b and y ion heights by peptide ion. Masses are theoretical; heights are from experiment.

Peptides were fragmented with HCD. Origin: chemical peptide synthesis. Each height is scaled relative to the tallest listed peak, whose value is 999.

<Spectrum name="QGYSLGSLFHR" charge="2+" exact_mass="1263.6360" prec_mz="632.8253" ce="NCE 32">
<productMz>175.1190 186.0873 312.1779 349.1506 358.6956 415.2376 436.1827 458.7536 459.2463 540.2853 568.7960 572.3303 606.2882 659.3624 716.3839 829.4679 916.4999 1079.5632 1136.5847</productMz>
<rel>240 150 120 140 40 70 30 70 160 30 20 100 20 180 999 280 450 170 110</rel>
<ann>"y1+" "b2+" "y2+" "b3+" "y6++" "y7++" "b4+" "y8++" "y3+" "y9++" "y10++" "y4+" "b6+" "y5+" "y6+" "y7+" "y8+" "y9+" "y10+"</ann>
</Spectrum>

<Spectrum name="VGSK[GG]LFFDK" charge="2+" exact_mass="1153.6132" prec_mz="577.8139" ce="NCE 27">
<productMz>147.1128 157.0972 244.1292 262.1397 409.2082 456.2529 486.2671 499.7689 504.7611 528.2797 556.2766 599.3511 669.3607 746.4196 893.4880 911.4985 998.5306 1008.5149 1055.5520</productMz>
<rel>320 250 120 500 569 120 170 869 20 899 709 320 639 320 220 270 450 200 999</rel>
<ann>"y1+" "b2+" "b3+" "y2+" "y3+" "y6++" "b4+" "y7++" "b8++" "y8++" "y4+" "b5+" "y5+" "b6+" "b7+" "y6+" "y7+" "b8+" "y8+"</ann>
</Spectrum>

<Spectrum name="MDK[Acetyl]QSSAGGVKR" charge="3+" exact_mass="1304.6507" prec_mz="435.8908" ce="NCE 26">
<productMz>175.1190 230.1555 247.0747 258.6663 273.1230 294.1848 303.2139 337.7008 381.2169 402.2823 417.1802 445.2462 459.3038 516.3253 530.2989 545.2388 587.3624 587.8124 632.2708 674.3944 719.3029 761.4265 889.4850</productMz>
<rel>80 30 130 140 30 120 50 80 290 20 160 220 80 410 549 90 200 999 30 120 20 190 90</rel>
<ann>"y1+" "y4++" "b2+" "y5++" "b4++" "y6++" "y2+" "y7++" "y8++" "y3+" "b3+" "y9++" "y4+" "y5+" "y10++" "b4+" "y6+" "y11++" "b5+" "y7+" "b6+" "y8+" "y9+"</ann>
</Spectrum>

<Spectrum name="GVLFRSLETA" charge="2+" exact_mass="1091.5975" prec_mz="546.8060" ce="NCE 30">
<productMz>157.0972 191.1026 270.1812 320.1452 417.2496 451.7584 468.7611 502.2822 573.3508 660.3828 676.3624 773.4669 823.4308 902.5094 936.5149 1003.5571</productMz>
<rel>360 999 200 40 20 30 30 30 90 60 150 260 549 879 629 60</rel>
<ann>"b2+" "y2+" "b3+" "y3+" "b4+" "b8++" "y8++" "b9++" "b5+" "b6+" "y6+" "b7+" "y7+" "b8+" "y8+" "b9+"</ann>
</Spectrum>

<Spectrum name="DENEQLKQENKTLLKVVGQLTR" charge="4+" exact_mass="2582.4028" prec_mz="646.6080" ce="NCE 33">
<productMz>175.1190 245.0768 276.1666 337.2032 359.1198 386.7374 389.2507 450.7849 452.6293 488.1623 490.6436 507.3269 517.3093 563.8690 574.3307 576.3440 614.3928 616.2209 619.0423 637.6776 656.7370 670.7004 673.3992 678.4403 699.4232 735.4617 742.4374 772.4676 780.4517 785.8890 799.9830 842.4310 864.0123 900.5625 906.4785 928.0598 956.0128 984.6019 985.4585 1013.6466</productMz>
<rel>110 390 60 50 110 40 90 110 30 100 50 50 130 40 999 80 200 40 100 40 70 20 809 70 80 60 130 410 330 20 60 60 80 140 90 50 40 20 20 60</rel>
<ann>"y1+" "b2+" "y2+" "y6++" "b3+" "y7++" "y3+" "y8++" "y12+++" "b4+" "y13+++" "y9++" "y4+" "y10++" "y5+" "y15+++" "y11++" "b5+" "y16+++" "b16+++" "y17+++" "b17+++" "y6+" "y12++" "y18+++" "y13++" "y19+++" "y7+" "y20+++" "b13++" "y14++" "b14++" "y15++" "y8+" "b15++" "y16++" "b16++" "y17++" "b8+" "y9+"</ann>
</Spectrum>

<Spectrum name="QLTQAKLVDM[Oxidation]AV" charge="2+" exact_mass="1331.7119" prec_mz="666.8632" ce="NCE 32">
<productMz>118.0863 189.1234 242.1499 336.1588 343.1976 451.1857 471.2562 499.2875 572.8052 608.3237 663.3382 670.3882 783.4723 791.4332 862.4703 882.5407 990.5289 997.5677 1091.5765 1144.6030 1204.6606</productMz>
<rel>347 683 999 379 484 294 95 63 63 147 126 63 137 389 452 200 200 116 789 42 74</rel>
<ann>"y1+" "y2+" "b2+" "y3+" "b3+" "y4+" "b4+" "b9++" "b10++" "b11++" "y6+" "b6+" "b7+" "y7+" "y8+" "b8+" "y9+" "b9+" "y10+" "b10+" "y11+"</ann>
</Spectrum>

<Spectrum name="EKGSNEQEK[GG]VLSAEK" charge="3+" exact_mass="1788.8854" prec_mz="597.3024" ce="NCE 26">
<productMz>147.1128 258.1448 276.1554 347.1925 434.2245 444.7611 509.2824 547.3086 572.7651 573.3117 622.2993 645.2839 646.3770 678.8413 722.3574 757.8759 766.8812 773.3424 822.3972 888.5149 902.3850 1017.5575 1145.6161</productMz>
<rel>230 140 100 180 779 200 160 959 310 80 300 130 629 240 100 150 999 140 130 310 130 160 80</rel>
<ann>"y1+" "b2+" "y2+" "y3+" "y4+" "y7++" "y8++" "y5+" "b9++" "y9++" "b10++" "b6+" "y6+" "b11++" "b12++" "b13++" "y13++" "b7+" "b14++" "y7+" "b8+" "y8+" "y9+"</ann>
</Spectrum>

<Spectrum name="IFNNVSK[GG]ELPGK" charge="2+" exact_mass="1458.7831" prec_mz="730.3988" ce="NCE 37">
<productMz>147.1128 204.1343 261.1598 301.1870 375.2027 414.2711 486.2797 489.2456 543.3137 588.3140 872.4836 971.5520 1085.5950 1199.6378 1346.7063</productMz>
<rel>140 250 160 999 70 200 20 50 120 30 280 80 60 60 10</rel>
<ann>"y1+" "y2+" "b2+" "y3+" "b3+" "y4+" "y8++" "b4+" "y5+" "b5+" "y7+" "y8+" "y9+" "y10+" "y11+"</ann>
</Spectrum>